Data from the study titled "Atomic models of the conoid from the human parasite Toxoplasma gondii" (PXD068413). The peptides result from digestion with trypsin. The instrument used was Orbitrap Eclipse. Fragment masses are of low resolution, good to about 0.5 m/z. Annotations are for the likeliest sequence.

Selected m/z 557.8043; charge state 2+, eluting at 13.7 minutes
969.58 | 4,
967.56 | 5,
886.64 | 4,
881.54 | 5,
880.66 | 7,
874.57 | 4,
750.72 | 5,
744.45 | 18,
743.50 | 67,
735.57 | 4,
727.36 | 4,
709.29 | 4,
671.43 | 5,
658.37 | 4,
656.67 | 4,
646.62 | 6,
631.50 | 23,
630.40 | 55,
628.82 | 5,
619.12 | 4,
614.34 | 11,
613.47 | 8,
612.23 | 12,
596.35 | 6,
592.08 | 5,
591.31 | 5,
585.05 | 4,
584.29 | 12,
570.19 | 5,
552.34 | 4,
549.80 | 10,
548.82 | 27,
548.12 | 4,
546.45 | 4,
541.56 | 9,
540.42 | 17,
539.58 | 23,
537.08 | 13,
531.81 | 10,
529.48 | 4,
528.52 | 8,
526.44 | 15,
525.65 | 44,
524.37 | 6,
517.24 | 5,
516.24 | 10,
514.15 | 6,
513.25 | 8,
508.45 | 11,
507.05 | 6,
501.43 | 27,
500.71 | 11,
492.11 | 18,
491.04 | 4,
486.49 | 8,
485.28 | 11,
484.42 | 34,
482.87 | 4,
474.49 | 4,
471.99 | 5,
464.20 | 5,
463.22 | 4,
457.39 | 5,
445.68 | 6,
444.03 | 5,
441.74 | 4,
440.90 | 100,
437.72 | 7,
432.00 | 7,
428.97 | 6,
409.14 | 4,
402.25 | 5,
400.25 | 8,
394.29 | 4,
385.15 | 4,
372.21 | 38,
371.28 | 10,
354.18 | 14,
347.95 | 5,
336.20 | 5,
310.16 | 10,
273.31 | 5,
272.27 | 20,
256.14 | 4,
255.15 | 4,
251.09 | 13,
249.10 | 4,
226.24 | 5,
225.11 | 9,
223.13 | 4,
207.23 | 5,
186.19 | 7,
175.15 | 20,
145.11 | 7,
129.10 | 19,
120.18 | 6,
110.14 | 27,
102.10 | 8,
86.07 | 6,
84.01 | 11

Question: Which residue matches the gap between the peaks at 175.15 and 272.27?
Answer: The separation is 97.12, consistent with proline (P) at residue mass 97.05.

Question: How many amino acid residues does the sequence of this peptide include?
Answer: It contains 9 residues.

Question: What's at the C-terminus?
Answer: Arginine, i.e. R.

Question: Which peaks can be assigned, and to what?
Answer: y(1) at 175.15, y(2) at 272.27, y(3) at 400.25, y(4) at 501.43, y(5) at 630.40, y(6) at 743.50, y(7)^2+ at 440.90, y(8) at 967.56, y(8)^2+ at 484.42, b(3) at 372.21, b(5) at 614.34, y(2)-17 at 255.15, b(3)-18 at 354.18, b(5)-18 at 596.35, a(2) at 207.23, precursor-18^2+ at 548.82, imm. L/I at 86.07, imm. H at 110.14, y(5) 13C at 631.50, y(6) 13C at 744.45

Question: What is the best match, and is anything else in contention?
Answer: FSHLETKPR, 99%

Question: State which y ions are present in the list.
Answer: y1, y2, y3, y4, y5, y6, y7 and y8.

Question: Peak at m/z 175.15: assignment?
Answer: What appears at m/z 175.15 is y(1), namely the last residue (R), charge 1+.

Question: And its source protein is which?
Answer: GYF domain-containing protein (TGME49_311880, A0A125YI95), residues 514 to 522.

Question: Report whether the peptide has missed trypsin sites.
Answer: Missed sites: 0.